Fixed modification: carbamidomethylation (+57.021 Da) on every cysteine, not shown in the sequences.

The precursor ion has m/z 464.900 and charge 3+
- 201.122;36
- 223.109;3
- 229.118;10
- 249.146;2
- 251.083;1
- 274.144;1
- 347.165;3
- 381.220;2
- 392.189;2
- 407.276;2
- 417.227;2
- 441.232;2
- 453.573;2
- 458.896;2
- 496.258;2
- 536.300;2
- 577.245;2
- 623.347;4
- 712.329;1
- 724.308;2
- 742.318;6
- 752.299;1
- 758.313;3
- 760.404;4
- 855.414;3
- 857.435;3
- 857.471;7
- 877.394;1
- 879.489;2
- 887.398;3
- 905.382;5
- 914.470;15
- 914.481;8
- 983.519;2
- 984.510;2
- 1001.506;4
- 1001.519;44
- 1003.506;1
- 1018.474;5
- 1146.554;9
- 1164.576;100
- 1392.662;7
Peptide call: DLYSGPHSEFLK - almost certain
Modified residues: none; Formula: C64H93N15O20; Calculated mass: 1391.6721 Da; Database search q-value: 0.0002; Measured neutral mass: 1391.678 Da
Assignments:
| m/z | ion |
|---|---|
| 201.122 | a2 |
| 229.118 | b2 |
| 392.189 | b3 |
| 458.896 | precursor-H2O³⁺ |
| 536.300 | y4 |
| 623.347 | y5 |
| 760.404 | y6 |
| 857.435 | y7 |
| 914.470 | y8 |
| 1001.506 | y9 |
| 1146.554 | y10-H2O |
| 1164.576 | y10 |

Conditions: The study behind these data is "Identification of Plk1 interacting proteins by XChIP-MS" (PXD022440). This sample is of Xenopus laevis origin. Experimental condition: material: chromatin immunoprecipitate from sperm nuclei replicated in egg extract; extract: formaldehyde cross-linked chromatin immunoprecipitation, in-gel tryptic digest. Protein cleavage by trypsin. The data come from TripleTOF 4600.